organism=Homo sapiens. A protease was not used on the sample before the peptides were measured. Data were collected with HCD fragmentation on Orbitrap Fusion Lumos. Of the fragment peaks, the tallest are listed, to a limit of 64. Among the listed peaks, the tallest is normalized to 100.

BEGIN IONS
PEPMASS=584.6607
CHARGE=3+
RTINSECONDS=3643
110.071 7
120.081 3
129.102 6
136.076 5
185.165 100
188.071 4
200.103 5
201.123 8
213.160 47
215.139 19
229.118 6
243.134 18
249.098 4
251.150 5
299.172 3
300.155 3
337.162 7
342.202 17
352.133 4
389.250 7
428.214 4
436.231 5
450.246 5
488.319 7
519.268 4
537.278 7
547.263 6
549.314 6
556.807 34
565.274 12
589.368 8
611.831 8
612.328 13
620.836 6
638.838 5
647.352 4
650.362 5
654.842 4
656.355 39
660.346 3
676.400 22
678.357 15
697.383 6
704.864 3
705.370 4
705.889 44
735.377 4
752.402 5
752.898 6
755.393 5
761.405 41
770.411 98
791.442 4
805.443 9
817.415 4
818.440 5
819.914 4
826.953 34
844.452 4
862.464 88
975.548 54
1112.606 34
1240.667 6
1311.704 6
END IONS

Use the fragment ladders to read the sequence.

Precursor m/z 584.6607 at 3+ works out to 1750.960 Da neutral mass.

y series, read from the C-terminus, starting from water plus a proton (19.018):
y? 389.250: +370.232 = unidentified residues
y? 488.319: +99.069 = V
y? 589.368: +101.049 = T
y? 676.400: +87.032 = S
y? 805.443: +129.043 = E
y? 862.464: +57.021 = G
y? 975.548: +113.084 = L/I
y? 1112.606: +137.058 = H
y? 1240.667: +128.061 = Q
y? 1311.704: +71.037 = A
Whole peptide (MH+) minus the last y ion: 440.26 = unidentified residues

b ladder as read from the N-terminus, with a proton (1.007) as the base:
b2 213.160: +212.153 = maybe L/I + V; order not shown
b3 342.202: +129.042 = E

From b 342.202, y 1311.704 and the neutral mass: 99.07 = V

That gives [212.153]EVAQHLGESTV[370.232]; these steps do not settle the rest. Leu and Ile weigh the same, so both are written L.

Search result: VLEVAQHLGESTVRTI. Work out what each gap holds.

VL accounts for the 212.153 gap (calc. 212.152).
RTI accounts for the 370.232 gap (calc. 370.233).
Peptide mass: 1750.958 Da (calculated).

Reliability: almost certain, 99%
Peak assignments: [(185.165, "a2"), (770.411, "y14(2+)"), (862.464, "y8"), (975.548, "y9"), (213.160, "b2"), (705.889, "y13(2+)"), (761.405, "y14-H2O(2+)"), (656.355, "y12(2+)"), (556.807, "y10(2+)"), (1112.606, "y10"), (826.953, "y15(2+)"), (676.400, "y6"), (215.139, "y2-H2O"), (243.134, "internal LE"), (342.202, "b3"), (612.328, "y11-NH3(2+)"), (805.443, "y7"), (201.123, "internal TV"), (611.831, "y11-H2O(2+)"), (589.368, "y5"), (110.071, "H immonium"), (337.162, "internal AQH"), (389.250, "y3"), (488.319, "y4"), (620.836, "y11(2+)"), (1240.667, "y11"), (229.118, "internal EV"), (1311.704, "y12"), (818.440, "y15-NH3(2+)"), (450.246, "internal AQHL"), (251.150, "internal HL"), (200.103, "internal AQ"), (436.231, "internal VAQH"), (844.452, "y8-H2O"), (647.352, "y12-H2O(2+)"), (428.214, "internal EVAQ"), (299.172, "internal VAQ"), (300.155, "internal EVA")]